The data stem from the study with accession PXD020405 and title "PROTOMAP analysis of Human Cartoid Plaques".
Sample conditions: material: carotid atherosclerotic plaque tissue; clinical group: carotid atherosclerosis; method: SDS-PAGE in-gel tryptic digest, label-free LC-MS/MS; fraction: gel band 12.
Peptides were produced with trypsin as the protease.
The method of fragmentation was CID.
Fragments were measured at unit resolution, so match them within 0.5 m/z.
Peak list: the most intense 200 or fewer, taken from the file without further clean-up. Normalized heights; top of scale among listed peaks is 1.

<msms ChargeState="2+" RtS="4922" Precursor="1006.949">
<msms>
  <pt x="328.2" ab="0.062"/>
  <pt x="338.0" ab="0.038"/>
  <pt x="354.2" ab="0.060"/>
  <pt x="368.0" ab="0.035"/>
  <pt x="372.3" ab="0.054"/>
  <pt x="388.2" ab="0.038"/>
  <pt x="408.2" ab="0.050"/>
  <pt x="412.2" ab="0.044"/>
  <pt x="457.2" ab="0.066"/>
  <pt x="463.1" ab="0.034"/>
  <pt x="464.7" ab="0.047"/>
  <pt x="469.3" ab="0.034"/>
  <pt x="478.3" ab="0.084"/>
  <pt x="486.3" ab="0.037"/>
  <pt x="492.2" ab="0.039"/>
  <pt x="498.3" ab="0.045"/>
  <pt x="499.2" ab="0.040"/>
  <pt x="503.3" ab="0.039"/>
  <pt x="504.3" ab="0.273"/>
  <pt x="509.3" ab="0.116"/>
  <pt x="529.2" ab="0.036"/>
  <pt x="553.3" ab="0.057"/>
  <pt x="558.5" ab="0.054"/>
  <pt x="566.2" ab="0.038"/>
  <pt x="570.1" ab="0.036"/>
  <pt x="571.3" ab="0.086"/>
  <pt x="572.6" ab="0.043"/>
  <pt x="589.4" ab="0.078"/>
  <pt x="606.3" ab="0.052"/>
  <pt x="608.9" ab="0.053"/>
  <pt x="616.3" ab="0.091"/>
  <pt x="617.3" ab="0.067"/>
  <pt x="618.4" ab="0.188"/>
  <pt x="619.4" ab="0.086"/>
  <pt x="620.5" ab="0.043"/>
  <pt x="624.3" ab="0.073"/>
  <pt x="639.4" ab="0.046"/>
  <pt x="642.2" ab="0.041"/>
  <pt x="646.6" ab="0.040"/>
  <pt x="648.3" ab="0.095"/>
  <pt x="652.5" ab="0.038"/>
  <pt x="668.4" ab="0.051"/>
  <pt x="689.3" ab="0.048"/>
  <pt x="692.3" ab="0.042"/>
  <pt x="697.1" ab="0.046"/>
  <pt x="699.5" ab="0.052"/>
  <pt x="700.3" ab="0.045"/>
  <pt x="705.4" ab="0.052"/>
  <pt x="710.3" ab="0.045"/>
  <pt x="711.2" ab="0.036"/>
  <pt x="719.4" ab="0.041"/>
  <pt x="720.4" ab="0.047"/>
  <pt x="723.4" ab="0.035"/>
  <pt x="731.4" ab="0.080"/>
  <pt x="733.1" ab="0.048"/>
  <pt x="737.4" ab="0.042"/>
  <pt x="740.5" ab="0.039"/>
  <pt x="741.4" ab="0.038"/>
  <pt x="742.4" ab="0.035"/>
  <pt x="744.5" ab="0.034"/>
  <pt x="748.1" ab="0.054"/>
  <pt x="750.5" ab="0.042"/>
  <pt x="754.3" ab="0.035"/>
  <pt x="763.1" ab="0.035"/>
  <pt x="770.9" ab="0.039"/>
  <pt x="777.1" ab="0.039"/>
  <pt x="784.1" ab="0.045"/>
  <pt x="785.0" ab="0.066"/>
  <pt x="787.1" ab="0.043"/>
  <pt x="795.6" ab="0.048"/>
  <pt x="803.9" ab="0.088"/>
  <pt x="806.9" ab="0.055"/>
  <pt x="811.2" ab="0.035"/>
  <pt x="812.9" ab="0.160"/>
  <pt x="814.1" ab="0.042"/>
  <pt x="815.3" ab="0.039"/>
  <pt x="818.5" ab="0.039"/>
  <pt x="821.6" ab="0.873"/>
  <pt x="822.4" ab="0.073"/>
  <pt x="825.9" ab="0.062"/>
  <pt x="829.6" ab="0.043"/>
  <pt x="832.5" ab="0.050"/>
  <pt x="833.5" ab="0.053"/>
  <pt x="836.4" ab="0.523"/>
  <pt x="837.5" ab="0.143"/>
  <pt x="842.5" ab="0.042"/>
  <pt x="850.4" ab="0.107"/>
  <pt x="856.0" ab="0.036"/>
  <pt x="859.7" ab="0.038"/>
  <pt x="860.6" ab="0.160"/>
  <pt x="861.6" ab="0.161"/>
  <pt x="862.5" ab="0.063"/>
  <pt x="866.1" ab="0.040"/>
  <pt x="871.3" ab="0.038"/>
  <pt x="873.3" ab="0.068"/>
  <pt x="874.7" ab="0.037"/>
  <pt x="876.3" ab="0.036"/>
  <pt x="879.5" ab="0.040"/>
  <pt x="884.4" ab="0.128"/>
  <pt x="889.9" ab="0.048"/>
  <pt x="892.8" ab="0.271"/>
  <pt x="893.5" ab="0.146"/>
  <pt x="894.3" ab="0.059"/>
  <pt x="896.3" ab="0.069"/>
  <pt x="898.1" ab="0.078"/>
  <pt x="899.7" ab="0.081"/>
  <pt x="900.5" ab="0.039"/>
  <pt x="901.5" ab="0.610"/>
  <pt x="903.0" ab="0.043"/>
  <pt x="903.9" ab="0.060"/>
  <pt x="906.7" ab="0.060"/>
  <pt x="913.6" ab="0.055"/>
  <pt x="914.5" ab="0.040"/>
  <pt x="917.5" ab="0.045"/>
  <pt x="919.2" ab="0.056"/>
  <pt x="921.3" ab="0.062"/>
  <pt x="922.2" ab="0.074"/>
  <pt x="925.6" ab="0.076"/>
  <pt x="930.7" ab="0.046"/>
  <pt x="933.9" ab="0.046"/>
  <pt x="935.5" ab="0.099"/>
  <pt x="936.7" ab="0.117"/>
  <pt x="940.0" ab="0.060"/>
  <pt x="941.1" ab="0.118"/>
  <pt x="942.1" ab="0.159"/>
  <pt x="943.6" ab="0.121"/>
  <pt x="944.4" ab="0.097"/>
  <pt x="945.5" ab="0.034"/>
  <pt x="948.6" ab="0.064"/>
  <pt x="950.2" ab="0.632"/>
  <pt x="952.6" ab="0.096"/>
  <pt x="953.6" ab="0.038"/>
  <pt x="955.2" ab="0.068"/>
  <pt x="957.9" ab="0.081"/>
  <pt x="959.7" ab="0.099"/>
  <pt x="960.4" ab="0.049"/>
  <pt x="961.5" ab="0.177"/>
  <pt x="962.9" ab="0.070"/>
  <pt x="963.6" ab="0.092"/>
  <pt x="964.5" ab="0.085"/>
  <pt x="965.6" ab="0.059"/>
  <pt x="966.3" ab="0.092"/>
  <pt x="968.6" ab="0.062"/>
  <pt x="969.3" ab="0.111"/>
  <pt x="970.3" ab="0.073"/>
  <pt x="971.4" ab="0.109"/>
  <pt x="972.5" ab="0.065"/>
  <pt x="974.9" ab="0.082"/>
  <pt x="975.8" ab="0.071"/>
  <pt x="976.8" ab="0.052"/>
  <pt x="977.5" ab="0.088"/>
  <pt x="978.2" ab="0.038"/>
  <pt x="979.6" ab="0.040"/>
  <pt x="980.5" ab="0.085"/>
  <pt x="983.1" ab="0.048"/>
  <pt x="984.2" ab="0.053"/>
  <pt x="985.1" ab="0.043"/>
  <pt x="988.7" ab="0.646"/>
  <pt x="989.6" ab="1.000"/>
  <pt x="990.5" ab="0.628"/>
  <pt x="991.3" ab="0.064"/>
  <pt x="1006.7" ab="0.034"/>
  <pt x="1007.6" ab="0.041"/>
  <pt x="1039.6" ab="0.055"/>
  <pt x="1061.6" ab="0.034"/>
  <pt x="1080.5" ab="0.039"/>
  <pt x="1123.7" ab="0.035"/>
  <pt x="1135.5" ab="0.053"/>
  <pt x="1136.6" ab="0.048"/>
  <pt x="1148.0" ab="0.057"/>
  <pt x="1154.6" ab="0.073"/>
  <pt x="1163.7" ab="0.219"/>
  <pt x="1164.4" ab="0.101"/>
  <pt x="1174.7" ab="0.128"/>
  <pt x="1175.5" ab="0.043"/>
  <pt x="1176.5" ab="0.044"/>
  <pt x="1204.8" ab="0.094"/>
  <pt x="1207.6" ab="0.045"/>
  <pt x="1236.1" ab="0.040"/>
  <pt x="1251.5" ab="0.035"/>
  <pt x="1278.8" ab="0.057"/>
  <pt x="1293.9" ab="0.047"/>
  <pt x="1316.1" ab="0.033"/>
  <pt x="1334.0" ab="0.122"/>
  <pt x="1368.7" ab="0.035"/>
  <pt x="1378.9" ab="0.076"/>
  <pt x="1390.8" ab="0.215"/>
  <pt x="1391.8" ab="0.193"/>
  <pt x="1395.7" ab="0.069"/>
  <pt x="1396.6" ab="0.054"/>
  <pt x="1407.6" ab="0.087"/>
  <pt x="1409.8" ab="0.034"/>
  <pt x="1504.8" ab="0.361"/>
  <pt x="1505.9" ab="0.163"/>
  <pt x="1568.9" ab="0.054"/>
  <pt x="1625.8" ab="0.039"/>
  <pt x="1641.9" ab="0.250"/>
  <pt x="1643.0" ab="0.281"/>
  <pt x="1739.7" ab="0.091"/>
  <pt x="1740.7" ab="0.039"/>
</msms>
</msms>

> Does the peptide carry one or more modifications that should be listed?
Yes, record carbamidomethylation on C3 and propionamide on C9.

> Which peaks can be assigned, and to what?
{"618.4": "y5", "731.4": "y6", "860.6": "y7", "989.6": "y8", "1163.7": "y9", "1390.8": "y12", "1504.8": "y13", "1641.9": "y14", "821.6": "y14^2+", "901.5": "y15^2+", "950.2": "y16^2+", "372.3": "b3", "509.3": "b4", "737.4": "b7", "850.4": "b8", "1395.7": "b12", "1739.7": "b15", "354.2": "b3-H2O", "492.2": "b4-NH3", "606.3": "b5-NH3", "719.4": "b7-H2O", "720.4": "b7-NH3", "832.5": "b8-H2O", "833.5": "b8-NH3", "1135.5": "b10-H2O", "619.4": "y5 13C", "990.5": "y8 13C", "1391.8": "y12 13C", "1396.6": "b12 13C", "1505.9": "y13 13C", "1643.0": "y14 13C", "1740.7": "b15 13C"}

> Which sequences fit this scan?
NPC[+57.0215]HNGGLC[+71.0371]EEISQEVR
Assignment confidence: 90%
Other candidates: none in contention